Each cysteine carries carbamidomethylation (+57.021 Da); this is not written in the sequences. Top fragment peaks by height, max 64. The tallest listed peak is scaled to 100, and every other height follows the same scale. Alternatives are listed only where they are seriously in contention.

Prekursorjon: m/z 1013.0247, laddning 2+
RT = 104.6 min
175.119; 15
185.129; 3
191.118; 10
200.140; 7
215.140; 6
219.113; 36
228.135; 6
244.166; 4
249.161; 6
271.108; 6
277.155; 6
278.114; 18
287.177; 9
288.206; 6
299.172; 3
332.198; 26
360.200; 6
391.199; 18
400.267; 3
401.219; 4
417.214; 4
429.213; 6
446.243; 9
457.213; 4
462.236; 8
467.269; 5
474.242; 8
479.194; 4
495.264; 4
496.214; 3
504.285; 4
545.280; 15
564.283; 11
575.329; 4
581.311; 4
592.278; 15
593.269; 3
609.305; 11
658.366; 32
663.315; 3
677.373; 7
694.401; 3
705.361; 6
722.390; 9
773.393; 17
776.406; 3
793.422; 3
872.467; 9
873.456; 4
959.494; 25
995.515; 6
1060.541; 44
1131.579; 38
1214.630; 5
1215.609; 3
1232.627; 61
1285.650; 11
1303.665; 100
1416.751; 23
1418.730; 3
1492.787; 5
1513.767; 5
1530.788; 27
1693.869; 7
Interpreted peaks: y1+ = 175.119 | y3+ = 360.200 | y4+ = 474.242 | y5+ = 545.280 | y6+ = 658.366 | y7+ = 773.393 | y8+ = 872.467 | y9+ = 959.494 | y10+ = 1060.541 | y11+ = 1131.579 | y12+ = 1232.627 | y13+ = 1303.665 | y14+ = 1416.751 | y15+ = 1530.788 | y16+ = 1693.869 | b2+ = 219.113 | b3+ = 332.198 | b4+ = 495.264 | b5+ = 609.305 | b6+ = 722.390 | b7+ = 793.422 | y4-NH3+ = 457.213 | y12-NH3+ = 1215.609 | y13-H2O+ = 1285.650 | y15-NH3+ = 1513.767 | b5-NH3+ = 592.278 | b6-NH3+ = 705.361 | b7-NH3+ = 776.406 | a2+ = 191.118 | a4+ = 467.269 | a5+ = 581.311 | AL internal = 185.129 | NI-CO internal = 200.140 | NI internal = 228.135 | LY-CO internal = 249.161 | LY internal = 277.155 | YN internal = 278.114 | NIA internal = 299.172 | LYN internal = 391.199 | ALYN internal = 462.236 | LYNI internal = 504.285
Peptide: FALYNIATATSVDIANGQR
Match confidence: firm, 99%
Mods: none
Formula: C89H141N25O29
Theoretical neutral mass: 2024.0327 Da
Error: +1.1 ppm
Protein: Venom dipeptidyl peptidase 4 (100270778, A0A8R2R648)
Organism: Bombyx mori
Order taken from the database: F1-A2, G17-Q18

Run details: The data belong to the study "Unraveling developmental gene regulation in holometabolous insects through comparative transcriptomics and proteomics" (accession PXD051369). The sample under study is from Bombyx mori. Recorded for this sample: material: whole animal; time: pupa, day 3 post-pupation; stage: pupa. The peptides come from proteins digested with trypsin. Fragmentation by HCD; spectra measured on Orbitrap Exploris 480.